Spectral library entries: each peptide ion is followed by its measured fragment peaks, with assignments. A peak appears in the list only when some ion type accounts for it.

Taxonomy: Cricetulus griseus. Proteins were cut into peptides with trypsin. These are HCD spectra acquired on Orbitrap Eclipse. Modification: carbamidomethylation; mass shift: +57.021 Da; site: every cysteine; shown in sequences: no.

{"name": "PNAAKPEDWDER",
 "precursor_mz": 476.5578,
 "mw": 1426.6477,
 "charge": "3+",
 "MZ": [1074.487,946.392,849.339,720.297,665.806,657.294,643.236,608.785,605.270,573.266,537.748,473.700,470.883,419.190,304.162,283.141,257.125,212.104,200.140,186.088,184.108,175.119],
 "ab": [7,100,9,15,31,9,6,13,18,5,11,13,10,8,55,8,10,17,12,12,6,12],
 "annotation": ["y8","y7","y6","y5","y11^2+","y11-17^2+","internal-PEDWD","y10^2+","y4","y9^2+","y8^2+","y7^2+","precursor-17^3+","y3","y2","b3","internal-NAA","b2","internal-AK","internal-NA","a2","y1"]}
Confidence: confident